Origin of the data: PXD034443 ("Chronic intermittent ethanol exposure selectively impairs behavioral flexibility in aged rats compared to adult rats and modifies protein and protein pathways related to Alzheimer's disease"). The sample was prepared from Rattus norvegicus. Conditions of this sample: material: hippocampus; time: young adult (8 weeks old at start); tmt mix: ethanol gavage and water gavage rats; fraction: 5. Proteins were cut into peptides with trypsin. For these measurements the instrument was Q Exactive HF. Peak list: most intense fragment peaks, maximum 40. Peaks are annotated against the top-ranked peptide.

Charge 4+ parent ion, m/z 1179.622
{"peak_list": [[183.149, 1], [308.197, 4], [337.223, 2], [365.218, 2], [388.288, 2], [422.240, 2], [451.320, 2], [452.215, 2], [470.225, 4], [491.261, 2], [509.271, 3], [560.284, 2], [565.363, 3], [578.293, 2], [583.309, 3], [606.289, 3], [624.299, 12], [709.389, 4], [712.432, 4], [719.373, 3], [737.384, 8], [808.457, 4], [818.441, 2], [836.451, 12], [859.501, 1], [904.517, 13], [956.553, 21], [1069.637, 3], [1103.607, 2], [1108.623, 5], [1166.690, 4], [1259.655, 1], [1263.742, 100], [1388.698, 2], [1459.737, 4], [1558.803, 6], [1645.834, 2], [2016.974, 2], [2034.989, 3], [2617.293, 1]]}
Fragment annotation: {"451.32": "y1 +K[+304.2071]", "565.36": "y2 +N", "712.43": "y3 +F", "859.50": "y4 +F", "956.55": "y5 +P", "1069.64": "y6 +L", "1166.69": "y7 +P", "1263.74": "y8 +P", "904.52": "b5", "1259.66": "b8 +PEE", "1388.70": "b9 +E", "1459.74": "b10 +A", "1558.80": "b11 +V", "1645.83": "b12 +S", "2034.99": "b16", "2617.29": "b22", "2016.97": "b16-H2O", "308.20": "int PPL", "365.22": "int IPGP", "422.24": "int PGPLG", "470.23": "int PAATE", "509.27": "int PGPLGS", "583.31": "int PAATEI"}
Proposed peptide: SQQQK[+304.2071]PEEEAVSSSQSPAATEIPGPLGSDLVPPLPFFNK[+304.2071]
Conf.: 0.90
PTMs: a TMTpro tag on K5 and a TMTpro tag on K39
Molecular formula: C198[13C]14H334N48[15N]4O68
Explained intensity: 74%
Protein's organism: Rattus norvegicus
Residues the ladder does not order: S1-K5, P6-E8, S13-S16, P17-I22, P23-V31